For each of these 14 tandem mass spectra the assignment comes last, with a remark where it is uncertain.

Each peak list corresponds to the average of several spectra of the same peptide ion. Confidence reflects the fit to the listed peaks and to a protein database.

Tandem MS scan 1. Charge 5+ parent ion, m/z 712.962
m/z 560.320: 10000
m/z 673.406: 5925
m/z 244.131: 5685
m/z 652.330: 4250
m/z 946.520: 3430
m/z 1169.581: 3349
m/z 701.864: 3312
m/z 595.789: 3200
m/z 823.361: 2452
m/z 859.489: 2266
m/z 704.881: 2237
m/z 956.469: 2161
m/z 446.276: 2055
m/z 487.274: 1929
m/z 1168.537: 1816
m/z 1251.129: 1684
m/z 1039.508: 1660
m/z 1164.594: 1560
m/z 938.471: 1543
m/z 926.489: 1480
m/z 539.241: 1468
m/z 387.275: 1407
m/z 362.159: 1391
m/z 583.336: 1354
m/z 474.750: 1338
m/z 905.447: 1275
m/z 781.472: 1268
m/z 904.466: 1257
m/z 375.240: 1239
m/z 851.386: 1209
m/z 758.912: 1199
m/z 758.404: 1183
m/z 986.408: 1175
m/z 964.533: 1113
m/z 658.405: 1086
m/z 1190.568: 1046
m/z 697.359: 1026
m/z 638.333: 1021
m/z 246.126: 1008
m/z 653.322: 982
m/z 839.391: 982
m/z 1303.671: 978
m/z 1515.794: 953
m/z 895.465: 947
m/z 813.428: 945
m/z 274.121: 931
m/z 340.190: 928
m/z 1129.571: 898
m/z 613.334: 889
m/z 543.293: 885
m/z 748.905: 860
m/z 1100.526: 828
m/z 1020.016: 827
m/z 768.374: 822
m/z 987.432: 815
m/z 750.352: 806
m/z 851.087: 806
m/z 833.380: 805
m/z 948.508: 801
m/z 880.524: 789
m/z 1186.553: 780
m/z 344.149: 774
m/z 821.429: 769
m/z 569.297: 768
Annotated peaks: 340.19 = internal-PEL, 344.15 = b3-H2O, 362.16 = b3, 375.24 = y3, 446.28 = y4, 539.24 = b9++, 543.29 = y5-H2O, 595.79 = b10++, 652.33 = b11++, 701.86 = b12++, 750.35 = b6, 758.40 = b13++, 758.91 = b13++ isotope, 833.38 = b7-H2O, 851.39 = b7, 1129.57 = y20++, 1169.58 = b21++, 1190.57 = b10, 1251.13 = b22++, 1303.67 = b11, 1515.79 = b13
Match: SHHPYQTPELLVLPVTHGDTDYLSWLN(deam)ASLR 90%

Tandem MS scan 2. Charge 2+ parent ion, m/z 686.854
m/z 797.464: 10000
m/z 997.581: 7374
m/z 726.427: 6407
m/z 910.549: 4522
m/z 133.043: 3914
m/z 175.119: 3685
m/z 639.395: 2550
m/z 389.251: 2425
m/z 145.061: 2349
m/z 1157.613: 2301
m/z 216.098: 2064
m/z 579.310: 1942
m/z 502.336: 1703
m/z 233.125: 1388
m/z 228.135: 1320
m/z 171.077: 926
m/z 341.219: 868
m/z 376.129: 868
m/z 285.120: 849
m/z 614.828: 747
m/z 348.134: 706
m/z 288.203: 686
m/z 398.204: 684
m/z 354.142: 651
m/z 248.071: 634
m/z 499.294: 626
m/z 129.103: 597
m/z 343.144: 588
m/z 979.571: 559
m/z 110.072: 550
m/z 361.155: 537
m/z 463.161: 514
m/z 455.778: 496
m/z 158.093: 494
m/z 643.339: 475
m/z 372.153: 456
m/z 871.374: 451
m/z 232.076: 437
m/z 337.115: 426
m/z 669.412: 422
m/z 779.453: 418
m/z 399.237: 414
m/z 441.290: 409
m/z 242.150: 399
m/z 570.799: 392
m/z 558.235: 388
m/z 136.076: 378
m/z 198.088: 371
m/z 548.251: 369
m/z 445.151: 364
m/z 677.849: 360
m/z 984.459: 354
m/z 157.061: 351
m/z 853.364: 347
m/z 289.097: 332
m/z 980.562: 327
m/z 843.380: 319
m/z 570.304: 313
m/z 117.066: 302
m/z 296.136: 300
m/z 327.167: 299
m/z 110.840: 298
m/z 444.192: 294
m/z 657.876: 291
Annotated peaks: 110.07 = imm. H, 117.07 = a2, 133.04 = imm. C(cam), 145.06 = b2, 158.09 = y1-NH3, 175.12 = y1, 198.09 = b3-H2O, 216.10 = b3, 232.08 = internal-AC(cam), 248.07 = internal-C(cam)S, 288.20 = y2, 289.10 = internal-GAC(cam), 296.14 = internal-ASH, 343.14 = internal-C(cam)SL-H2O, 348.13 = a4, 361.16 = internal-C(cam)SL, 376.13 = b4, 389.25 = y3, 399.24 = y7++, 445.15 = b5-H2O, 455.78 = y8++, 463.16 = b5, 499.29 = y9++, 502.34 = y4, 558.24 = b6-H2O, 570.30 = y10-H2O++, 570.80 = y10-NH3++, 579.31 = y10++, 614.83 = y11++, 639.40 = y5, 643.34 = y12++, 677.85 = precursor-H2O++, 726.43 = y6, 779.45 = y7-H2O, 797.46 = y7, 843.38 = a9, 853.36 = b9-H2O, 871.37 = b9, 910.55 = y8, 979.57 = y9-H2O, 980.56 = y9-NH3, 984.46 = b10, 997.58 = y9, 1157.61 = y10
Match: SGAC(cam)SLASHITLR 99%

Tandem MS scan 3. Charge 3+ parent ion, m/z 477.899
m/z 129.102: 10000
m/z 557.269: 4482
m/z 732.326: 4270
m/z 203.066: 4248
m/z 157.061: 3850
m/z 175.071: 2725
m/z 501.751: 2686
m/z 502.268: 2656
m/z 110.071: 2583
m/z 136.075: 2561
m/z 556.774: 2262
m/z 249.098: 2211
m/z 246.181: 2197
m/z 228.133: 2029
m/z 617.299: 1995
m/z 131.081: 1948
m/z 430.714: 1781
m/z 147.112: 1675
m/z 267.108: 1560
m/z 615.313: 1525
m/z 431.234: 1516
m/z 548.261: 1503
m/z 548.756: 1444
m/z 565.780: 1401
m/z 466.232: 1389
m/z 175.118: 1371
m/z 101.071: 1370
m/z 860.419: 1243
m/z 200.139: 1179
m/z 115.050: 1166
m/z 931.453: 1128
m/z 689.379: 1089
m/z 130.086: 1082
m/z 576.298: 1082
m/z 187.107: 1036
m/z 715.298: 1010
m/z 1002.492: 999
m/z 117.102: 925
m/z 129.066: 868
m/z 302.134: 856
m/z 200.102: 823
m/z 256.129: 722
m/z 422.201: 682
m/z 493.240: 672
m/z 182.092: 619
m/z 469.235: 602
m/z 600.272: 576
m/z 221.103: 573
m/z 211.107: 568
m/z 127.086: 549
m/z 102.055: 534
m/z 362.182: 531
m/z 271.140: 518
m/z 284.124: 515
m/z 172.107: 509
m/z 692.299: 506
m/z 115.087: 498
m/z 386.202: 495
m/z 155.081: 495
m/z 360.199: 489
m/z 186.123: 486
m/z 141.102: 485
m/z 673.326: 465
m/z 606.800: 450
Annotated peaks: 101.07 = imm. Q, 115.05 = y1-H2O, 172.11 = internal-QA-CO, 175.07 = a2, 200.10 = internal-QA, 200.14 = internal-AK, 203.07 = b2, 228.13 = internal-VQ, 271.14 = internal-QAA, 284.12 = b3-H2O, 302.13 = b3, 360.20 = y3, 386.20 = internal-AAKD, 422.20 = y8-NH3++, 430.71 = y8++, 431.23 = y4, 466.23 = y9++, 493.24 = y10-NH3++, 501.75 = y10++, 502.27 = y5, 556.77 = y11-H2O++, 557.27 = y11-NH3++, 565.78 = y11++, 600.27 = y6-NH3, 606.80 = y12-NH3++, 615.31 = y12++, 617.30 = y6, 715.30 = y7-NH3, 732.33 = y7, 860.42 = y8, 931.45 = y9, 1002.49 = y10
Match: SDVQAAKDDAARAN 99%

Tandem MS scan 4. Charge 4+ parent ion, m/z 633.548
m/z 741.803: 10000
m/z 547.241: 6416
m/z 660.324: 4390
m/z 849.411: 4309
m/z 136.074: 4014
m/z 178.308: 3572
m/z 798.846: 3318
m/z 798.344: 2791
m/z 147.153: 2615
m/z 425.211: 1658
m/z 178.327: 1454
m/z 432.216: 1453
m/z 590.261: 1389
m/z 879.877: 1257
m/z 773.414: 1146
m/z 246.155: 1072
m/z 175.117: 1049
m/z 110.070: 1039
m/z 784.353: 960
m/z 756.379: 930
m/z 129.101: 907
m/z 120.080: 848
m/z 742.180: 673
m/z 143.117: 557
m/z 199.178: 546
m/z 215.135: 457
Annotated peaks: 110.07 = imm. H, 136.07 = imm. Y, 175.12 = y1, 246.16 = y2, 432.22 = y4, 547.24 = y5, 590.26 = b9++, 660.32 = y6, 741.80 = b12++, 756.38 = b6, 773.41 = y7, 798.34 = b13++, 798.85 = b13++ isotope, 879.88 = b14++
Match: RGYELHYMEMGDLYLIN(deam)GEAR 99%

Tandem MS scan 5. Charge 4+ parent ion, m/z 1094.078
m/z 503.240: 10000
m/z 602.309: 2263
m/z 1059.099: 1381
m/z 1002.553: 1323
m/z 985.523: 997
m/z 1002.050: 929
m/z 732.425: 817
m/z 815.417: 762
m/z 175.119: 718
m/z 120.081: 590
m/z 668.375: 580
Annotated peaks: 120.08 = b2-NH3++, 175.12 = y1, 503.24 = y4, 602.31 = y5, 668.38 = b17+++, 732.43 = b12++, 815.42 = y7, 985.52 = y9, 1002.05 = b17++, 1002.55 = b17++ isotope
Match: RVVELEKPHYIVPEIEAIATDMLIQLEEEGLNVVPC(cam)AR 60%

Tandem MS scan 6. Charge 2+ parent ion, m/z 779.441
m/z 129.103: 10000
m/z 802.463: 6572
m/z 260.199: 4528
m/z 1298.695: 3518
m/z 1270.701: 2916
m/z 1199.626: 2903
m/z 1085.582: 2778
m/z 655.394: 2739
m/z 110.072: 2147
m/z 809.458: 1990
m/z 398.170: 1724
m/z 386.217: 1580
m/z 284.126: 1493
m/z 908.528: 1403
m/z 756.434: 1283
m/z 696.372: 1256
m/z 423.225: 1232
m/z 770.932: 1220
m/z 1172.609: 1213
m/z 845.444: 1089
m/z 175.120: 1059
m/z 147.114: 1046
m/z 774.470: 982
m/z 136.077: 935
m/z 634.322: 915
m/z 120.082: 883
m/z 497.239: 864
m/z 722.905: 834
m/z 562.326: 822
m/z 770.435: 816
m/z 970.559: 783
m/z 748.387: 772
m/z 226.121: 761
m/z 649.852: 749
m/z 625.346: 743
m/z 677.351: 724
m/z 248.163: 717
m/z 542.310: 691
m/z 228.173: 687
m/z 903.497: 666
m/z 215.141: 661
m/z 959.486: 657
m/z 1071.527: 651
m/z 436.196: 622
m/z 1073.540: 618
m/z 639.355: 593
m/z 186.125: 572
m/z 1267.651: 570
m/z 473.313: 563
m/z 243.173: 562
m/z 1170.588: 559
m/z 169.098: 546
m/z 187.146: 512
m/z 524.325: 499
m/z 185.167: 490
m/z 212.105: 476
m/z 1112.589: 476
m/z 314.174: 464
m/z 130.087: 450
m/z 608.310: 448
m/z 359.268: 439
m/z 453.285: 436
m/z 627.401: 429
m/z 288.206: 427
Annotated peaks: 120.08 = imm. F, 169.10 = internal-PA, 228.17 = internal-VK, 243.17 = y2-NH3, 260.20 = y2, 284.13 = internal-PAD, 359.27 = y3, 386.22 = b3, 398.17 = internal-PADN, 473.31 = y4, 497.24 = internal-PADNV, 542.31 = b5, 627.40 = a6, 649.85 = b12++, 655.39 = b6, 756.43 = y7, 770.44 = precursor-H2O++, 770.93 = precursor-NH3++, 774.47 = a7, 802.46 = b7, 903.50 = y8, 970.56 = b9, 1085.58 = b10, 1199.63 = b11, 1270.70 = a12, 1298.70 = b12
Match: RQTGVIFPADNVKL 99%

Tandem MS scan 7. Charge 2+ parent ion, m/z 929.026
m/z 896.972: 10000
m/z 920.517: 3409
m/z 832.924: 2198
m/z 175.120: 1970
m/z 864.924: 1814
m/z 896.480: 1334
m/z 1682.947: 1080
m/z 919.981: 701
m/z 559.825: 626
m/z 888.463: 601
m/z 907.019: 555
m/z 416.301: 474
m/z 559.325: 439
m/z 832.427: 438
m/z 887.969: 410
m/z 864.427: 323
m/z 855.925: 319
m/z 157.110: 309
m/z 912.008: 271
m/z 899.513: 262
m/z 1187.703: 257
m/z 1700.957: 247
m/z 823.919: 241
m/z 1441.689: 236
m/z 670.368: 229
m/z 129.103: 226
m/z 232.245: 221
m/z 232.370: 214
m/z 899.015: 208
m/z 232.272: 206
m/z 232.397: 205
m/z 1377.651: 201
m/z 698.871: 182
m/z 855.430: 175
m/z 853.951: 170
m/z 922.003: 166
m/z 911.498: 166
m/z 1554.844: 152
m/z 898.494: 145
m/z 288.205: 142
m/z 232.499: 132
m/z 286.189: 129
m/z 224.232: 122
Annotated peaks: 157.11 = y1-H2O, 175.12 = y1, 286.19 = y2-NH3, 416.30 = y3, 670.37 = b6, 920.52 = precursor-NH3++, 1187.70 = y10, 1554.84 = b14, 1682.95 = b15, 1700.96 = y15
Match: RQAVTNPQNTLFAIKR 90%

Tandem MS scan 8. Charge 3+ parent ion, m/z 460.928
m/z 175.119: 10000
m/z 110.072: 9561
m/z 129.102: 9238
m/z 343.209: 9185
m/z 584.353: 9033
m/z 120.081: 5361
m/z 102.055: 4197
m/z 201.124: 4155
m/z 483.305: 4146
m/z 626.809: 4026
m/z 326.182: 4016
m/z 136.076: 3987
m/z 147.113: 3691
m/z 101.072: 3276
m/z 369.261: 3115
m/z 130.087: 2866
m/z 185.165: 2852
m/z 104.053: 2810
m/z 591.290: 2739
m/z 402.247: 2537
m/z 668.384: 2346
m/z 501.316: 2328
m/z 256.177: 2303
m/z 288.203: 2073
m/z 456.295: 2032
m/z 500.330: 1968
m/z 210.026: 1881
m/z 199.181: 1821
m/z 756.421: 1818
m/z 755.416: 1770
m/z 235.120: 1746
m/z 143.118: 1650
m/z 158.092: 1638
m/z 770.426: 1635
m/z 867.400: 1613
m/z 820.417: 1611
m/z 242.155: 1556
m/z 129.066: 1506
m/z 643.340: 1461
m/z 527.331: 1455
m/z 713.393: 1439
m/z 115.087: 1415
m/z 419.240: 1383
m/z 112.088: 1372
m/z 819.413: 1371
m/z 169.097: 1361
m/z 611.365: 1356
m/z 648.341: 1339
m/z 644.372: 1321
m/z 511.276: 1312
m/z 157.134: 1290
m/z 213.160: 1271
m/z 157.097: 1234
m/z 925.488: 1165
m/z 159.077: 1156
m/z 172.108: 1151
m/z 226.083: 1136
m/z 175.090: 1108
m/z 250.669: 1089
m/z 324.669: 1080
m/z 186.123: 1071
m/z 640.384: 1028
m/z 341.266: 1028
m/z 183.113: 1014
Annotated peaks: 101.07 = imm. Q, 102.06 = imm. E, 112.09 = imm. R-NH3, 120.08 = b2-NH3++, 158.09 = y1-NH3, 172.11 = y3++, 175.12 = y1, 242.16 = b4++, 256.18 = b2, 326.18 = y3-NH3, 341.27 = a3, 343.21 = y3, 369.26 = b3, 456.30 = y4, 483.31 = b4, 511.28 = b10-NH3++, 527.33 = y5, 584.35 = y6, 611.37 = b5, 640.38 = a6, 668.38 = b6, 713.39 = y7, 925.49 = b9
Match: RVINQGEGAIPAR 99%

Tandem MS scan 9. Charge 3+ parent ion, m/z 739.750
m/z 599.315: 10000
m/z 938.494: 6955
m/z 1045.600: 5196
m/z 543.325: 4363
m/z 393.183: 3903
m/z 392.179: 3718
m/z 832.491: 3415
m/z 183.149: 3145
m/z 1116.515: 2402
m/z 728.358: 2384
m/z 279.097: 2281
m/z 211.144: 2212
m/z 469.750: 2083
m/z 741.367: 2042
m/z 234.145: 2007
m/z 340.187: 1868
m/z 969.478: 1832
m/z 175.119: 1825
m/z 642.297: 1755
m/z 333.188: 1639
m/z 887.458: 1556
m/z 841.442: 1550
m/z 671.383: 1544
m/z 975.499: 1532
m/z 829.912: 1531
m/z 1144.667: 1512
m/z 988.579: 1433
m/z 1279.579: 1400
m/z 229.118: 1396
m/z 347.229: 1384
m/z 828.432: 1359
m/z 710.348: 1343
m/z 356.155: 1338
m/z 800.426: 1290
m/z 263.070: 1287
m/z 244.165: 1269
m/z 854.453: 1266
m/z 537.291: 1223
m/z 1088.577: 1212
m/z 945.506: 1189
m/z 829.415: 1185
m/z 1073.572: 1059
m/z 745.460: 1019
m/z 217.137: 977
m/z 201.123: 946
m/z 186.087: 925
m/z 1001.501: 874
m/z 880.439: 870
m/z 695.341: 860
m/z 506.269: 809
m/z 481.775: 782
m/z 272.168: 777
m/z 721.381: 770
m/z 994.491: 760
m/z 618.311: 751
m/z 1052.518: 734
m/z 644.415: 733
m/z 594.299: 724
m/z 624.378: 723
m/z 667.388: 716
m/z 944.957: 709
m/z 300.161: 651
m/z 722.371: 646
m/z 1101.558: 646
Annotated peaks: 175.12 = y1, 537.29 = b9++, 644.42 = y6, 745.46 = y7, 832.49 = y8, 945.51 = b8, 988.58 = y10, 1045.60 = y11, 1073.57 = b9, 1144.67 = y12
Match: RKEFIEAAQVGGVSTSGIVIR 90%

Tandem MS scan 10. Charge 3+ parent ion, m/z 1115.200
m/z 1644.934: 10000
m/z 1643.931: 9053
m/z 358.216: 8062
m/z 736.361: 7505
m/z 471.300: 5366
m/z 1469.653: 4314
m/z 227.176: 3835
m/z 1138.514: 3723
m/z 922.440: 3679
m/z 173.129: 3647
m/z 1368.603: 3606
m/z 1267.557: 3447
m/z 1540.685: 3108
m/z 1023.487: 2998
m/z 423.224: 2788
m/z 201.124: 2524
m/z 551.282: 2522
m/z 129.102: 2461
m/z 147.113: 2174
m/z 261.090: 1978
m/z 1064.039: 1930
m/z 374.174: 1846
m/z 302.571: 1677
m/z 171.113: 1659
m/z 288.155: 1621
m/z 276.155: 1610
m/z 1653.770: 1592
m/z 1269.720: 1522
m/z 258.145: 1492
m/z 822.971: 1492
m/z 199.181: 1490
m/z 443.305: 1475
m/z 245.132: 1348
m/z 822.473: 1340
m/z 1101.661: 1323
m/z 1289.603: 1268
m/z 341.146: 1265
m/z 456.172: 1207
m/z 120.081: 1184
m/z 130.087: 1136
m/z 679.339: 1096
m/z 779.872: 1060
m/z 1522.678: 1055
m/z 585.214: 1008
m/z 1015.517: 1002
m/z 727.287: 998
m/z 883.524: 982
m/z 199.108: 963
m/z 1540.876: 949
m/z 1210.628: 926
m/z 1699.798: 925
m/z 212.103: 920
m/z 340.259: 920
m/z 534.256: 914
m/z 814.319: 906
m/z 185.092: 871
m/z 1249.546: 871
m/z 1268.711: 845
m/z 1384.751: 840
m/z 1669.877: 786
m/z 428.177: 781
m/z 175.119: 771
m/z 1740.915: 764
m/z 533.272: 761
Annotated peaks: 120.08 = imm. F, 129.10 = y1-H2O, 130.09 = y1-NH3, 147.11 = y1, 173.13 = a2, 185.09 = internal-SP, 199.18 = internal-IL-CO, 201.12 = b2, 227.18 = internal-IL, 258.15 = y2-H2O, 276.16 = y2, 288.16 = b3, 423.22 = y3, 533.27 = y4-H2O, 534.26 = y4-NH3, 551.28 = y4, 679.34 = y5, 736.36 = y6, 922.44 = y7, 1023.49 = y8, 1138.51 = y9, 1249.55 = y10-H2O, 1267.56 = y10, 1368.60 = y11, 1469.65 = y12, 1522.68 = y13-H2O, 1540.69 = y13, 1653.77 = y14
Match: SISPN(deam)EDEAAKFTSVILATTEDTWGQQFEK 99%

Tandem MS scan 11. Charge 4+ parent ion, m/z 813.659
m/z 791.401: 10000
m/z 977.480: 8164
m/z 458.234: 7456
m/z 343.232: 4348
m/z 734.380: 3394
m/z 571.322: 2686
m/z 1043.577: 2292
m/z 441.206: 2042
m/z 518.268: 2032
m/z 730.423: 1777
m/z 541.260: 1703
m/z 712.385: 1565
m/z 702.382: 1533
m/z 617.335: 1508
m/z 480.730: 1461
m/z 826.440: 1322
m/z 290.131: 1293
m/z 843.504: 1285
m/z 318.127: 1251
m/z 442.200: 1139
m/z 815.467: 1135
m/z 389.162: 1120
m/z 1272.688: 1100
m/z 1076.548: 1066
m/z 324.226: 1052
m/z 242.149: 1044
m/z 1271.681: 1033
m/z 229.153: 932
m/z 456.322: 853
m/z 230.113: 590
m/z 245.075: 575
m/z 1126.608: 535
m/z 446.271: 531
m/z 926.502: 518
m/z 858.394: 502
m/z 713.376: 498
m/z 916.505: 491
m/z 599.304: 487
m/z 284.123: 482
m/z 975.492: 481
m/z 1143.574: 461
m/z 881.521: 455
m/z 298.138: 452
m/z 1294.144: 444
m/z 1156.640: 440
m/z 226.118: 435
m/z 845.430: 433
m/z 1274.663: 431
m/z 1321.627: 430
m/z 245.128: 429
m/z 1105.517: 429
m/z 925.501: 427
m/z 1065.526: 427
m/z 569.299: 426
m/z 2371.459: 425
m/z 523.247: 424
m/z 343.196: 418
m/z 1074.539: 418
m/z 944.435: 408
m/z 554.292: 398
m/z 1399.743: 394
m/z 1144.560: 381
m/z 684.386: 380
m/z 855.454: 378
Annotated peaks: 229.15 = y2-NH3, 230.11 = b3, 343.20 = internal-TLQ, 343.23 = y3, 456.32 = y4, 541.26 = b6-H2O, 702.38 = y6, 815.47 = y7, 944.44 = b9-H2O, 1043.58 = y9, 1271.68 = y11, 1272.69 = y11 isotope, 1399.74 = y12
Match: SAAETVFQQFGGGDVSGTLQDIDLIMDIPVK 90%

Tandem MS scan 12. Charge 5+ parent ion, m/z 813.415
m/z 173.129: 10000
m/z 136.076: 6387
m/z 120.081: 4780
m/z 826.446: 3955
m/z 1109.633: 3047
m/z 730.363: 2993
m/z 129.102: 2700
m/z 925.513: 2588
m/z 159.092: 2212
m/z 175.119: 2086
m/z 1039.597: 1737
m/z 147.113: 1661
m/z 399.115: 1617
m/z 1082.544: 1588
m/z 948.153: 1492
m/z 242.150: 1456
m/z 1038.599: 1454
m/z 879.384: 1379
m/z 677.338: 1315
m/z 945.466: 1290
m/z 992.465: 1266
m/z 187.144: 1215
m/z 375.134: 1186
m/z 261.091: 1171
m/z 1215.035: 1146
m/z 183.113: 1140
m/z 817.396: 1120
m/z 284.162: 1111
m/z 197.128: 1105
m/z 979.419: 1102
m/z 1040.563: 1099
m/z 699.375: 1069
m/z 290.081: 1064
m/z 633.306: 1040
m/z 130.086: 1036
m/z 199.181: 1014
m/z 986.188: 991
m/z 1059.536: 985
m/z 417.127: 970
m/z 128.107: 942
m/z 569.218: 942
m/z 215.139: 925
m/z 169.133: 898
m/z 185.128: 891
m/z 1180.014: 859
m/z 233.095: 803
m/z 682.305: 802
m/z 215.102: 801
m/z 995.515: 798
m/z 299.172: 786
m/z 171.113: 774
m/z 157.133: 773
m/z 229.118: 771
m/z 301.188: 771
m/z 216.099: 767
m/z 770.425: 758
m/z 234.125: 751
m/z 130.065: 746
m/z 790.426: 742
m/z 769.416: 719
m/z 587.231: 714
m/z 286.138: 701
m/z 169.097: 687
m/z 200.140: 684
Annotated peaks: 120.08 = imm. F, 136.08 = imm. Y, 159.09 = imm. W, 175.12 = y1, 216.10 = internal-GAS, 633.31 = y5, 730.36 = y6, 817.40 = y7, 945.47 = y9, 948.15 = b25+++
Match: RSLSNSAATLWHPEAHFDWVRPGIILYGASPSGQWR 60%

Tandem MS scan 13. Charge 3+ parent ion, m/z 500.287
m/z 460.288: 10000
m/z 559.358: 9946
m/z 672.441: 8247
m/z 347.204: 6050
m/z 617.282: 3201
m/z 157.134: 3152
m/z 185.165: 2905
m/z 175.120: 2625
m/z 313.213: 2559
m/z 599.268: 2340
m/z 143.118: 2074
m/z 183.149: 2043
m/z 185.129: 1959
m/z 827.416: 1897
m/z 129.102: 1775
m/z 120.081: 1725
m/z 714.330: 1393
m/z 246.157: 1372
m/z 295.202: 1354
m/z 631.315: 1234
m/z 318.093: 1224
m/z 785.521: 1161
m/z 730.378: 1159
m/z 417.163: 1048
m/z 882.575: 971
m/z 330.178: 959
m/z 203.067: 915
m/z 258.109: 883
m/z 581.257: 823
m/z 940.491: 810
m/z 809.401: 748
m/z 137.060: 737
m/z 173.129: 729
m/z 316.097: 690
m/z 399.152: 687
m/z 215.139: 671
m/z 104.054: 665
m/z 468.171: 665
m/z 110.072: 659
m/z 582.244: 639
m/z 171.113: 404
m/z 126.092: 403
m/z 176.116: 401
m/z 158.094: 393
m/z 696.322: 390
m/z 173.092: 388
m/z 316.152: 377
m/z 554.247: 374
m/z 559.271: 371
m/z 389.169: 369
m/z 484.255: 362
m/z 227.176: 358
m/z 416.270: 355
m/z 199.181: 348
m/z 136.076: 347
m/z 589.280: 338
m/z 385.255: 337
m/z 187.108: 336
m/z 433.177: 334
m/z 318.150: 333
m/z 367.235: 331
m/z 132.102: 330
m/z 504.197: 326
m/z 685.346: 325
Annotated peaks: 158.09 = y1-NH3, 173.09 = internal-TA, 175.12 = y1, 187.11 = internal-VS, 199.18 = internal-IL-CO, 203.07 = b2, 215.14 = internal-LT, 227.18 = internal-IL, 246.16 = y2, 318.09 = b3, 330.18 = y3-NH3, 347.20 = y3, 389.17 = a4, 399.15 = b4-H2O, 417.16 = b4, 460.29 = y4, 504.20 = b5, 559.36 = y5, 589.28 = a6, 599.27 = b6-H2O, 617.28 = b6, 672.44 = y6, 696.32 = b7-H2O, 714.33 = b7, 785.52 = y7, 809.40 = b8-H2O, 827.42 = b8, 882.58 = y8, 940.49 = b9
Match: SN(deam)DVSLPILVLTAR 99%

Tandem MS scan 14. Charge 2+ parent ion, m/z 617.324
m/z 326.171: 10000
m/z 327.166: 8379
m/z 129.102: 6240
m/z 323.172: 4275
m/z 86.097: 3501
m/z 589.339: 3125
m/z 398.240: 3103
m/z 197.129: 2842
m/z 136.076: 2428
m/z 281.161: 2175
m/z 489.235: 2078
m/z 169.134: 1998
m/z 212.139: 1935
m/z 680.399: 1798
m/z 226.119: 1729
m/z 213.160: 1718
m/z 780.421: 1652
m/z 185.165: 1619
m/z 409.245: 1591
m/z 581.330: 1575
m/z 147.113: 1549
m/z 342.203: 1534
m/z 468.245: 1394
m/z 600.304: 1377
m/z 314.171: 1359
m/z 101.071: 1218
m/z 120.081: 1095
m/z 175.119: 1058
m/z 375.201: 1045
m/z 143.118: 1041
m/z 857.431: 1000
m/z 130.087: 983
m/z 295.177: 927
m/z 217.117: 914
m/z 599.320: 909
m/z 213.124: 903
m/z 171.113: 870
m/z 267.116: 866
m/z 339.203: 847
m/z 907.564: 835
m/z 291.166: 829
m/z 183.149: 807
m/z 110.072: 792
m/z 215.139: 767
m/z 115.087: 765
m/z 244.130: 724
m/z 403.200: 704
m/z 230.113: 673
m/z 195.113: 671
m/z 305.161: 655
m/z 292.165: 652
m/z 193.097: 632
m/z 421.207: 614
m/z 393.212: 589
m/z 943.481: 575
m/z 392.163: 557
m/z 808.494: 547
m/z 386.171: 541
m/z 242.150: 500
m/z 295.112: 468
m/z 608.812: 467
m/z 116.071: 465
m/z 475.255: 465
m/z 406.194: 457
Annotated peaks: 86.10 = imm. L/I, 101.07 = imm. Q, 129.10 = y1-H2O, 130.09 = y1-NH3, 147.11 = y1, 217.12 = y2-NH3, 291.17 = y3, 406.19 = y4, 608.81 = precursor-NH3++, 943.48 = b7
Match: RMLIQWN(deam)GSK 90%

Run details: The biological source of the sample is Escherichia coli. The data were collected using HCD fragmentation.